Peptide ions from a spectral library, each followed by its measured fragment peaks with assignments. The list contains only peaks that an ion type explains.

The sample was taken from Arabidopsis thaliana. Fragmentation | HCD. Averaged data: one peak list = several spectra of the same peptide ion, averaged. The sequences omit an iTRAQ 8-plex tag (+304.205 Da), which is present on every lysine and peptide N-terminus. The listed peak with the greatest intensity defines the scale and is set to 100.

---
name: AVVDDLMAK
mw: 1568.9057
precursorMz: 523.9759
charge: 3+
mass_to_charge: [104.053,376.246,447.317,451.316,475.315,522.352,804.433]
relInt: [33,100,13,73,78,67,65]
annotation: ["imm M","b1","a2","y1","b2","y2","b5"]
Conf.: 99%